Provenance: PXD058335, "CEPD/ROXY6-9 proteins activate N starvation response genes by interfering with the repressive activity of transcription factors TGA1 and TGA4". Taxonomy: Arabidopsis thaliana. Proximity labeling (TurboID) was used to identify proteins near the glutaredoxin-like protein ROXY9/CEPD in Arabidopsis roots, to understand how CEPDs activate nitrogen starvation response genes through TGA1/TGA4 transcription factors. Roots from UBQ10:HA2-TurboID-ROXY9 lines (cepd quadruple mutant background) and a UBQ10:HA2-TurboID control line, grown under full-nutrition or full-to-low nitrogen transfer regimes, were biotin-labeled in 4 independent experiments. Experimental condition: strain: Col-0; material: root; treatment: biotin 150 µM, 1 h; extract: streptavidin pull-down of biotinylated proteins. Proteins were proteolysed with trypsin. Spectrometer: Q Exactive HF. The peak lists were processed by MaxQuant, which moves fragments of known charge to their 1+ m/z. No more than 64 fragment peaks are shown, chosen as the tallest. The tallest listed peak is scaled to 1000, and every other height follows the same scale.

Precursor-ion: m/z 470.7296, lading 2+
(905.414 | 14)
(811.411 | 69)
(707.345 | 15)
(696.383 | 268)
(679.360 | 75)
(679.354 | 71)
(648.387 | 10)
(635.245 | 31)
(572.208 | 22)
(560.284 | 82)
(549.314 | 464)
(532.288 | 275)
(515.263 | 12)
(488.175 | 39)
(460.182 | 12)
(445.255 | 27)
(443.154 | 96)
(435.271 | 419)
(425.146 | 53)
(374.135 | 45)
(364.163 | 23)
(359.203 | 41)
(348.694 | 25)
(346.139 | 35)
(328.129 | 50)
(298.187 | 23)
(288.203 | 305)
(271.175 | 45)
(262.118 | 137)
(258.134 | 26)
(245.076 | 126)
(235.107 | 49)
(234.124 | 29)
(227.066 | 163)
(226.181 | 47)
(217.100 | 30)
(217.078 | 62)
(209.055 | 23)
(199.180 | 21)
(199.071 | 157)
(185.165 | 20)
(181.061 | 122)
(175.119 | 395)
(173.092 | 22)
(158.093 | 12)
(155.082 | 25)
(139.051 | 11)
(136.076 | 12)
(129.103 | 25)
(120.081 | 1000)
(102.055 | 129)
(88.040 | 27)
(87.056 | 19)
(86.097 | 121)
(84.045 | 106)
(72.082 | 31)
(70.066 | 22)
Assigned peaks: 120.08: immonium F; 549.31: y4; 435.27: y3; 175.12: y1; 288.20: y2; 532.29: y4-NH3; 696.38: y5; 227.07: b2-H2O; 262.12: int FN; 102.06: a1; 245.08: b2; 86.10: immonium L/I; 84.05: immonium E-H2O; 679.35: y5-NH3; 811.41: y6; 374.14: b3-H2O; 271.18: y2-NH3; 488.18: b4-H2O; 635.25: b5-H2O; 234.12: int FN-CO; 88.04: immonium D; 348.69: y5^2; 87.06: immonium N; 158.09: y1-NH3
Proposed sequence: EDFNFLR
Confidence: 99%
Chemical formula: C43H61N11O13 | Matched intensity: 77% | Bonds covered: 6 of 6 | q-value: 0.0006